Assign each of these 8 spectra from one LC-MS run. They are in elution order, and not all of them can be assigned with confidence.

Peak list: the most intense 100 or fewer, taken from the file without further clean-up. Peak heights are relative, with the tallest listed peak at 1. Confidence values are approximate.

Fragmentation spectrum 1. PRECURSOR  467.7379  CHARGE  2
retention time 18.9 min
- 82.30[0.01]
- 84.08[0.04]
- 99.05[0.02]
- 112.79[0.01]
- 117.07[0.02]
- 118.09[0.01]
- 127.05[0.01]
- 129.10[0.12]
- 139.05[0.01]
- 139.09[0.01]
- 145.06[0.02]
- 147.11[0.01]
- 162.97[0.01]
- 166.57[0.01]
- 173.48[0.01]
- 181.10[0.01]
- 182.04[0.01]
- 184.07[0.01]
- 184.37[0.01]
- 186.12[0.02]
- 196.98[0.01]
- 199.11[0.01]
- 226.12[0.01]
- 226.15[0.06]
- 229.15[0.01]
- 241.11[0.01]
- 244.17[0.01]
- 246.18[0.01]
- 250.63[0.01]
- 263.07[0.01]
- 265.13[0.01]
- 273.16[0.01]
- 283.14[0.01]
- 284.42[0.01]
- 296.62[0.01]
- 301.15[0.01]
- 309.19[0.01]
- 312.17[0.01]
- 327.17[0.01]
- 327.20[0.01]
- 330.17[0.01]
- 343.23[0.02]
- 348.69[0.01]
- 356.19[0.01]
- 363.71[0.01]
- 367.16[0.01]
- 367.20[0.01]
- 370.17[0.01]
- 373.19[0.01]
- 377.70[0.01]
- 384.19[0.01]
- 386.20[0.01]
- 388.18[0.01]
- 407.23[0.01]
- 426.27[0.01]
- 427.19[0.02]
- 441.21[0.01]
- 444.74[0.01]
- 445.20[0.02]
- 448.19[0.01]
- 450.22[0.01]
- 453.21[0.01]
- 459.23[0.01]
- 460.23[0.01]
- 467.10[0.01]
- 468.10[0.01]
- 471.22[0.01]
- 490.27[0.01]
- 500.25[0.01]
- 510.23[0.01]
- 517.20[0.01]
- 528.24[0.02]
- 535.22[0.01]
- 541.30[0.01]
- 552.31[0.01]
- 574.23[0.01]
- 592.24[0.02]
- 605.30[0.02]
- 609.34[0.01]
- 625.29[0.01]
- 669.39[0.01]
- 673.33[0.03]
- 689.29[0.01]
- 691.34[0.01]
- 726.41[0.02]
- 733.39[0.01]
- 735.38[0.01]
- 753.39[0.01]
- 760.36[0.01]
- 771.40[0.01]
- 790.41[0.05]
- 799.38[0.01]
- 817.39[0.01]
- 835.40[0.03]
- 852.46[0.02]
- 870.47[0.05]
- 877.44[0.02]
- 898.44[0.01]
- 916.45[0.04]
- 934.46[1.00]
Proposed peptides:
* GSGKDM(+15.99)PKV, very likely, 90%
Mass error: +2.4 ppm
Bonds covered: 8 of 8
Stretches of unproven order: none
Peak annotations: precursor at 934.46; y7 at 790.41; immonium K-NH3 at 84.08; b6 at 592.24; y3 at 343.23; a2 at 117.07; y8 at 877.44; b2 at 145.06; y5 at 605.30; y7-CH4SO at 726.41; b5 at 445.20; b6-CH4SO at 528.24; b5-H2O at 427.19; y2 at 246.18; b8-H2O at 799.38; b8 at 817.39; b8-CH4SO at 753.39; y4 at 490.27; b4-H2O at 312.17; y5-CH4SO at 541.30; b7-CH4SO at 625.29; b6-H2O at 574.23; y4-CH4SO at 426.27; b2-H2O at 127.05; y6 at 733.39; y1 at 118.09; y6-CH4SO at 669.39; b3-H2O at 184.07; b7 at 689.29; b4 at 330.17; y2-NH3 at 229.15; b6++ at 296.62; y6++ at 367.20

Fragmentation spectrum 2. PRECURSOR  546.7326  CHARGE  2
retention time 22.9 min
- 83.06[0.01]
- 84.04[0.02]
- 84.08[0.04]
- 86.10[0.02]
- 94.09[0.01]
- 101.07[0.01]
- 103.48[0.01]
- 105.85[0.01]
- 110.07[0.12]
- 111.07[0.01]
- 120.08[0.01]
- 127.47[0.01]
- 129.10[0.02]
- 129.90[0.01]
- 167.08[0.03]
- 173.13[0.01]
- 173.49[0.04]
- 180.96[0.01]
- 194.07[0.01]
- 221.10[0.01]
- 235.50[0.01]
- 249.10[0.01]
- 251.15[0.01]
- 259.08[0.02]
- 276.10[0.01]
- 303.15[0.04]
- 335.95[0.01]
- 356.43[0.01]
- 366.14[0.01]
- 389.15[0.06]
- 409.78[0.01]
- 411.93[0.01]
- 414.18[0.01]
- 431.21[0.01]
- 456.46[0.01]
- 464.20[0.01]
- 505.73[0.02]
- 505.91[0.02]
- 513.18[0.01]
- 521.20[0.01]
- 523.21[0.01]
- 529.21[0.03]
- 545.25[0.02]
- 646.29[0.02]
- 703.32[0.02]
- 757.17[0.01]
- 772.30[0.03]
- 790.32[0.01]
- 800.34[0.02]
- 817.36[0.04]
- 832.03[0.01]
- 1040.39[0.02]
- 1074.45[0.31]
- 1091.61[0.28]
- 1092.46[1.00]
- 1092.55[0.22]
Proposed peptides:
* QM(+15.99)NGTNQHF, very likely, 90%
Mass error: +4.8 ppm
Bonds covered: 6 of 8
Stretches of unproven order: Q1-M2, T5-N6
Peak annotations: precursor at 1092.46; immonium H at 110.07; y7 at 817.36; y2 at 303.15; b7-H2O at 772.30; immonium Q-NH3 at 84.04; y6 at 703.32; b2-NH3 at 259.08; y5 at 646.29; y7-NH3 at 800.34; a1 at 101.07; y3-NH3 at 414.18; b7 at 790.32; b2 at 276.10; y3 at 431.21; b8++ at 464.20; immonium F at 120.08; immonium H M+1 at 111.07

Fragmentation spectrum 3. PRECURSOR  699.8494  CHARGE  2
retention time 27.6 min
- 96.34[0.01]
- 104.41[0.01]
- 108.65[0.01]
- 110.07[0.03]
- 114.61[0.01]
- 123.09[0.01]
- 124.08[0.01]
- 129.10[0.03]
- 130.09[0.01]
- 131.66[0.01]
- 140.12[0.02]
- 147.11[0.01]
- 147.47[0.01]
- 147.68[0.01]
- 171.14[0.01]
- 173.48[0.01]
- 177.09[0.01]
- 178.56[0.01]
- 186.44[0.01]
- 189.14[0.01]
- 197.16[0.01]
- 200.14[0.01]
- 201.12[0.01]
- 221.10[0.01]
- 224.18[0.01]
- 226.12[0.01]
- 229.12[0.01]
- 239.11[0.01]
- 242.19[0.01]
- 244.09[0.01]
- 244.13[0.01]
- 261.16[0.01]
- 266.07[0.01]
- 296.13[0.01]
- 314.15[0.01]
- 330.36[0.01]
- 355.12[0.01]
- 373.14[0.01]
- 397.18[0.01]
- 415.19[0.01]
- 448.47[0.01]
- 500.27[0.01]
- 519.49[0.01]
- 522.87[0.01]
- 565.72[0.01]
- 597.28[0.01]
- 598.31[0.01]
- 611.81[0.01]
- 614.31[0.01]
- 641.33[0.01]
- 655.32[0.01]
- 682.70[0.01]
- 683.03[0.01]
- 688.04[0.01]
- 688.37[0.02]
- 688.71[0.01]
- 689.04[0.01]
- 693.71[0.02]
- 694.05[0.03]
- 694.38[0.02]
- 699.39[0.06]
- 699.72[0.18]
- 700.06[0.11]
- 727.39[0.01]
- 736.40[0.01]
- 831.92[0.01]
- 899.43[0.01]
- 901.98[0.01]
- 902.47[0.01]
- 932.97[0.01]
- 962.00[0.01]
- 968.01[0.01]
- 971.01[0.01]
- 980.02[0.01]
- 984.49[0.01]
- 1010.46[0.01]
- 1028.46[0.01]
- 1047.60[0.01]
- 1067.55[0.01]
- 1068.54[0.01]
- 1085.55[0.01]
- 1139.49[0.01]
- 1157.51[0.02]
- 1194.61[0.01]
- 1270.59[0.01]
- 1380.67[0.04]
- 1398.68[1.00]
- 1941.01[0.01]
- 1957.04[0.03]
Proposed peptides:
* KLEENLQETHSA, very likely, 90%
Mass error: +4.0 ppm
Bonds covered: 10 of 11
Stretches of unproven order: Q7-E8
Peak annotations: precursor at 1398.68; immonium H at 110.07; y10 at 1157.51; b9 at 1085.55; y11 at 1270.59; y3 at 314.15; b9-H2O at 1067.55; b10++ at 611.81; y8 at 899.43; b8 at 984.49; b5 at 614.31; y3-H2O at 296.13; y4 at 415.19; b11++ at 655.32; b6 at 727.39; y10-H2O at 1139.49; y9 at 1028.46; b2-H2O at 224.18; y9-H2O at 1010.46; b5-NH3 at 597.28; y4-H2O at 397.18; b4 at 500.27; y2 at 177.09; b2 at 242.19

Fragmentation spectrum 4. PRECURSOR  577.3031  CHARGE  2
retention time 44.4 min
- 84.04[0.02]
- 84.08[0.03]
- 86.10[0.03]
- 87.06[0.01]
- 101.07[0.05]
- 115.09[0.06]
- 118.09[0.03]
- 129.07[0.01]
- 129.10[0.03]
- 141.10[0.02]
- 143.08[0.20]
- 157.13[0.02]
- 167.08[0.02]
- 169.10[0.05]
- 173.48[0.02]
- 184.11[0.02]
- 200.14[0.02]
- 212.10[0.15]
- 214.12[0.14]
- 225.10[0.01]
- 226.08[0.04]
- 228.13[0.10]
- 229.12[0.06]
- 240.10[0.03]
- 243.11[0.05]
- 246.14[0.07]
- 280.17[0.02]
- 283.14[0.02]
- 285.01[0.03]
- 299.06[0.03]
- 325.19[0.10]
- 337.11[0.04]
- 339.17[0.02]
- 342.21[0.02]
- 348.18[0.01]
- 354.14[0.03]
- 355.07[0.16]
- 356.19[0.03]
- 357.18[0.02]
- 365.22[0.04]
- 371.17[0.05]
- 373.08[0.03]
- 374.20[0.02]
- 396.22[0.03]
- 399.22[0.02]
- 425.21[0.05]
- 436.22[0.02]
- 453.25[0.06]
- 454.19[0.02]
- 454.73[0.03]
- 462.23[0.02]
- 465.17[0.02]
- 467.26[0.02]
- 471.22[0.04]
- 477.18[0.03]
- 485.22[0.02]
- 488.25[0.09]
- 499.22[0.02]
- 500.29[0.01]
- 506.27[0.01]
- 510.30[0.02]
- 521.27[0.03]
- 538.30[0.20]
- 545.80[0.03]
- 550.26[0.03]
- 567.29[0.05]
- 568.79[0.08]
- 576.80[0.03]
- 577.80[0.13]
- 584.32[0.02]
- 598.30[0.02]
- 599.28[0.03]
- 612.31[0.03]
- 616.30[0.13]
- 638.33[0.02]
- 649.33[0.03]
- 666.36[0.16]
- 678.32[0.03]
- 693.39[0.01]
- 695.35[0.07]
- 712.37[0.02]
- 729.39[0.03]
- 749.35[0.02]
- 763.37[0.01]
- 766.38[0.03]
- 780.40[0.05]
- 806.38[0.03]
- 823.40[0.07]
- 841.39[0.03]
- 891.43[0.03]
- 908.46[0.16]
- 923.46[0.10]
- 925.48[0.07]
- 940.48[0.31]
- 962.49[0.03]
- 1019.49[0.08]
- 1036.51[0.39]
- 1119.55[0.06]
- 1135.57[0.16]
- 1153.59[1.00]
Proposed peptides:
* AAAPNLQNQQV, near certain, 99%
Mass error: +2.5 ppm
Bonds covered: 8 of 10
Stretches of unproven order: P4-N5
Peak annotations: precursor at 1153.59; b10 at 1036.51; y8 at 940.48; b6 at 538.30; b2 at 143.08; b7 at 666.36; b9 at 908.46; int(PN) at 212.10; b3 at 214.12; y5 at 616.30; y2-H2O at 228.13; y8-NH3 at 923.46; int(PNL) at 325.19; y4 at 488.25; b10-NH3 at 1019.49; precursor-NH3++ at 568.79; int(PNLQNQ) at 695.35; y2 at 246.14; int(PNLQ) at 453.25; y2-NH3 at 229.12; a2 at 115.09; immonium Q at 101.07; int(PNLQN) at 567.29; b8 at 780.40; int(QNQ) at 371.17; int(QN) at 243.11; b5 at 425.21; int(AP) at 169.10; y4-NH3 at 471.22; y5-NH3 at 599.28; int(APNL) at 396.22; y3-H2O at 356.19; b9-NH3 at 891.43; y1 at 118.09; b6-NH3 at 521.27; b7-NH3 at 649.33; immonium L/I at 86.10; y6 at 729.39; y6-NH3 at 712.37; int(PN-CO) at 184.11; y3-NH3 at 357.18; a6 at 510.30; int(AP-CO) at 141.10; int(QNQQ) at 499.22; y3 at 374.20; int(APN) at 283.14; immonium N at 87.06; b8-NH3 at 763.37

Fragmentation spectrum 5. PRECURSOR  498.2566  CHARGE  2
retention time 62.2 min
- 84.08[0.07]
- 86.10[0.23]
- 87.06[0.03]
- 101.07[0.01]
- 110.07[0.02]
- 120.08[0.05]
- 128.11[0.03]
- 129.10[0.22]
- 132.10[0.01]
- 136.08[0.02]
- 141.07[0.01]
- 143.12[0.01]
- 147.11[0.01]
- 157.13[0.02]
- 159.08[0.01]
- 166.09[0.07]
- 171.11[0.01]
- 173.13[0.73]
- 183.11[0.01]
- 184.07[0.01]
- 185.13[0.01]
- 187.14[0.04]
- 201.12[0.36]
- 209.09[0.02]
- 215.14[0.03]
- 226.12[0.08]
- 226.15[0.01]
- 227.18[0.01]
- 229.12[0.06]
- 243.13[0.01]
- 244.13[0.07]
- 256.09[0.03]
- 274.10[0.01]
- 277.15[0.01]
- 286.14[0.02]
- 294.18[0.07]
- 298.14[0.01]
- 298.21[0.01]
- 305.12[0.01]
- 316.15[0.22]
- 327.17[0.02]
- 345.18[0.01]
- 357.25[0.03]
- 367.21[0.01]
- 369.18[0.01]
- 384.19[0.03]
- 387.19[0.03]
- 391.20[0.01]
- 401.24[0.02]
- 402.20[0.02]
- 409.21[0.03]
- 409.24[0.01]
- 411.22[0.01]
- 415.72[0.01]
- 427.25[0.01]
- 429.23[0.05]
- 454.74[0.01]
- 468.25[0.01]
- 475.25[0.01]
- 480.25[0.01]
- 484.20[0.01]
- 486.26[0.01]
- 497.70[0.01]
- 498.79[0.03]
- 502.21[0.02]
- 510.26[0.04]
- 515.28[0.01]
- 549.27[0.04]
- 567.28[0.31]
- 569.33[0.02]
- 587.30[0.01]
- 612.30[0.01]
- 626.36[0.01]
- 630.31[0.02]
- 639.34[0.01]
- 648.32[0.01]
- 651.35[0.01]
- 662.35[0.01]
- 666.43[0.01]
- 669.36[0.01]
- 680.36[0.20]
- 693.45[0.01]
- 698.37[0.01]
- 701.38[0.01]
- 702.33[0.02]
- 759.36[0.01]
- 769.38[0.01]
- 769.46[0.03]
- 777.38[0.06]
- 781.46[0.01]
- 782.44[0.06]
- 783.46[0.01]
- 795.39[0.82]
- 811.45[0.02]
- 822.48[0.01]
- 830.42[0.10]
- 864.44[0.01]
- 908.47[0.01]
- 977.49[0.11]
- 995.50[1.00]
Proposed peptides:
* SLDLGTDKF, near certain, 99%
Mass error: +1.5 ppm
Bonds covered: 8 of 8
Stretches of unproven order: none
Peak annotations: precursor at 995.50; y7 at 795.39; a2 at 173.13; b2 at 201.12; y5 at 567.28; immonium L/I at 86.10; b3 at 316.15; y6 at 680.36; b8 at 830.42; y2 at 294.18; immonium K-NH3 at 84.08; int(DK) at 244.13; y1 at 166.09; int(LD) at 229.12; y7-H2O at 777.38; b4 at 429.23; immonium F at 120.08; y5-H2O at 549.27; y4 at 510.26; y3 at 409.21; int(DLGT) at 387.19; int(GTD-H2O) at 256.09; b7 at 702.33; a4 at 401.24; int(GTDK) at 402.20; int(DLG) at 286.14; int(TDK-H2O) at 327.17; y6-H2O at 662.35; b5 at 486.26; int(GT) at 159.08; int(TDK) at 345.18; y8 at 908.47; int(GT-H2O) at 141.07; b6 at 587.30; y2-NH3 at 277.15; y8++ at 454.74; b5-H2O at 468.25; b2-H2O at 183.11; y3-H2O at 391.20; b4-H2O at 411.22; b3-H2O at 298.14; b8++ at 415.72; int(LG) at 171.11; int(LG-CO) at 143.12; int(GTD) at 274.10

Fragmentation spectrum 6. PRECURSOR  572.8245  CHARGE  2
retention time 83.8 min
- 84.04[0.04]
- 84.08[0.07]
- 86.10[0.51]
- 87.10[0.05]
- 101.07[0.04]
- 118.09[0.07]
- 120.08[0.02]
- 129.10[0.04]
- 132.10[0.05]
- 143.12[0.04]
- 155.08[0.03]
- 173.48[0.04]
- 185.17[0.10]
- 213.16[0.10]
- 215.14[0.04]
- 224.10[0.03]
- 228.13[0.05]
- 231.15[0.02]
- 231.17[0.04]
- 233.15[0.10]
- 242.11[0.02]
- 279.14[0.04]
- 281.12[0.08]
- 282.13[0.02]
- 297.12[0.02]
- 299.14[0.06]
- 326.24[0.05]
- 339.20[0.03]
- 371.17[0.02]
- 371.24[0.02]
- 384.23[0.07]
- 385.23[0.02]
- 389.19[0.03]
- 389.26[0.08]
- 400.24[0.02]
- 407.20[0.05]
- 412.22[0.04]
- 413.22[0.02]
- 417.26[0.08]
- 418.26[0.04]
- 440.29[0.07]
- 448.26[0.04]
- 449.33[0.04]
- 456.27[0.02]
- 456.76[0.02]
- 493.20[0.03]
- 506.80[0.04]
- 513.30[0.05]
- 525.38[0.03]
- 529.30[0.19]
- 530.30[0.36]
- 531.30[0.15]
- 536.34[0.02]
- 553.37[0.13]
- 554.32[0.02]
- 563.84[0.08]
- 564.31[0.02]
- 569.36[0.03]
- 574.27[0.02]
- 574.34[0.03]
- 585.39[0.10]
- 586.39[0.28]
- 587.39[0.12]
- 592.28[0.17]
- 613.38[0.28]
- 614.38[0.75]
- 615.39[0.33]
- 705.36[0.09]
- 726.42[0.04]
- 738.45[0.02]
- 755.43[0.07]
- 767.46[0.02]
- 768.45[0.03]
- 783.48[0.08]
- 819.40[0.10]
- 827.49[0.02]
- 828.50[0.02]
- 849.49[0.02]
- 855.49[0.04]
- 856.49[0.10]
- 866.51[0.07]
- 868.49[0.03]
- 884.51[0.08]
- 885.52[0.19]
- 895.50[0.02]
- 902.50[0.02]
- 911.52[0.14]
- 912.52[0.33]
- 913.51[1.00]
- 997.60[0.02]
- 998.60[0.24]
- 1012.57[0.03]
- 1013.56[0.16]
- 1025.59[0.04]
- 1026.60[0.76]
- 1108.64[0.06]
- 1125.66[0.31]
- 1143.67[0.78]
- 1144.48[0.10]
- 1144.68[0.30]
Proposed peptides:
* VLLNIGQQM(+15.99)L, near certain, 99%
Mass error: +2.0 ppm
Bonds covered: 7 of 9
Stretches of unproven order: V1-L2, G6-Q7
Peak annotations: immonium L/I at 86.10; y5 at 592.28; b5 at 553.37; a2 at 185.17; b2 at 213.16; y7 at 819.40; y6 at 705.36; b8 at 866.51; b4 at 440.29; y1 at 132.10; immonium L/I M+1 at 87.10; b3 at 326.24; y3 at 407.20; y2 at 279.14; immonium Q-NH3 at 84.04; immonium Q at 101.07; y2-CH4SO at 215.14; y8-CH4SO at 868.49; a5 at 525.38; y3-H2O at 389.19; precursor-NH3++ at 564.31; b5-NH3 at 536.34; b7 at 738.45; b8-NH3 at 849.49
Another precursor seems to contribute: RLFPVPGSGLV/2 at m/z 571.34, with y1 at 118.09; y2 at 231.17; b3 at 417.26; y6 at 529.30; b5 at 613.38; b7 at 767.46

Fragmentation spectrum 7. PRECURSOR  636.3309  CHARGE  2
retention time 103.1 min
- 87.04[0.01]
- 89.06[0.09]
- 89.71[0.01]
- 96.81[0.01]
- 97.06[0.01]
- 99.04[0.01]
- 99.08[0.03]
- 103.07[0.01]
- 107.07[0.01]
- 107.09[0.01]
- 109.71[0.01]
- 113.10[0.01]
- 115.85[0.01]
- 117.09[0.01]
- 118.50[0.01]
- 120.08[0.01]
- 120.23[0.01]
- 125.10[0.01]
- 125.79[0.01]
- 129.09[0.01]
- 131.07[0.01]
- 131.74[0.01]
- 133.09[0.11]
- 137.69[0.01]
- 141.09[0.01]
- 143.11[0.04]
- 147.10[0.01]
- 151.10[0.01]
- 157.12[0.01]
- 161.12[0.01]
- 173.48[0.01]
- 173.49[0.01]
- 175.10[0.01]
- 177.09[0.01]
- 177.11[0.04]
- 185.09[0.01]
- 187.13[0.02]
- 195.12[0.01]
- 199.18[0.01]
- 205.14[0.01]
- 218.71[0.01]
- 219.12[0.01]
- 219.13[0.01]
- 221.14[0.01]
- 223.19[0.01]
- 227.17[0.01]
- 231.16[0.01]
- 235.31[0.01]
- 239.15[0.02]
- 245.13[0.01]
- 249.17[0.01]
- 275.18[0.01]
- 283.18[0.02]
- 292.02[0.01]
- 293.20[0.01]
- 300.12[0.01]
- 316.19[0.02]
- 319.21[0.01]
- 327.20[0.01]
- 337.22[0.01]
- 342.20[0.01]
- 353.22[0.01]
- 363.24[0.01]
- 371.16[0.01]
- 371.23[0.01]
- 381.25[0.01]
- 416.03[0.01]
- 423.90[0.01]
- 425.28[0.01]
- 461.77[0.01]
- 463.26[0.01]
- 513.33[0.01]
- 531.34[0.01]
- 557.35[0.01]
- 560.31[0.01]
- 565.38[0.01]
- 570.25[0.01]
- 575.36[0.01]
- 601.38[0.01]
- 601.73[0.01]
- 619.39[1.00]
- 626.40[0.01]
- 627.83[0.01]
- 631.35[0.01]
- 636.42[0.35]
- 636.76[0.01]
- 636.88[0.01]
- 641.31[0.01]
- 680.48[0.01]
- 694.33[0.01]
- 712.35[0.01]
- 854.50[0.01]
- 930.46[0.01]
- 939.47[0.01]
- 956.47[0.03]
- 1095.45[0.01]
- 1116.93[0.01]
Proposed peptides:
* LLDPSDAPFPSL, toss-up, 60%
Peak annotations: b9 at 956.47; y3 at 316.19; b7 at 712.35; y5 at 560.31; y9 at 930.46; y6 at 631.35; b2 at 227.17; b3 at 342.20; b6 at 641.31; precursor-NH3++ at 627.83; immonium F at 120.08; b7-H2O at 694.33; a2 at 199.18; y4 at 463.26; y2 at 219.13

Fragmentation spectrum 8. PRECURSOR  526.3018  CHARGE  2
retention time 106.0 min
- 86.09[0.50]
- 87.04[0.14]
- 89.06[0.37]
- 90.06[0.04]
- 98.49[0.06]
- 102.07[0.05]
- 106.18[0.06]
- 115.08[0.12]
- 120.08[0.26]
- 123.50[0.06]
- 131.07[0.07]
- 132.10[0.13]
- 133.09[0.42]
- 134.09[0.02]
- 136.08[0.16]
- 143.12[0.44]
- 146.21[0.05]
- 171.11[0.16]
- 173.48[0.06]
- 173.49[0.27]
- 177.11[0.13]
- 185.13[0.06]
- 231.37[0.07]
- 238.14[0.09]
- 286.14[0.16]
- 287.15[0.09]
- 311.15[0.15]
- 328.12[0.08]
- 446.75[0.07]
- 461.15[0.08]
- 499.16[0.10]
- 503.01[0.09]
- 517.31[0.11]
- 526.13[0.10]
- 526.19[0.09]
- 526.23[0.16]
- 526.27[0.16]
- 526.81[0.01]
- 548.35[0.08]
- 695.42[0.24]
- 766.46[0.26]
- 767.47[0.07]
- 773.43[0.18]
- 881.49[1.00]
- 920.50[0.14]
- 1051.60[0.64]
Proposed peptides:
* GLDAFRIFL, near certain, 99%
Mass error: +2.7 ppm
Bonds covered: 6 of 8
Stretches of unproven order: G1-L2, R6-I7
Peak annotations: y7 at 881.49; immonium L/I at 86.09; a2 at 143.12; immonium F at 120.08; y6 at 766.46; y5 at 695.42; b7 at 773.43; b3 at 286.14; b2 at 171.11; b8 at 920.50; y1 at 132.10; y4 at 548.35

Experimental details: organism=Homo sapiens. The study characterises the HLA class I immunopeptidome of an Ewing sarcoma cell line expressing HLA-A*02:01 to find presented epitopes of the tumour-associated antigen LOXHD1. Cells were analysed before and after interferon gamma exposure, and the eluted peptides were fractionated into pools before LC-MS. The sample: run type: fraction series; strain: SK-N-MC expressing HLA-A*02:01; material: cells; health: Ewing sarcoma; treatment: untreated; extract: HLA class I peptides (bb7.2 immunoprecipitation); fraction: 1. There was no protease digestion in this experiment. The mass spectrometer used for acquisition was Orbitrap Fusion.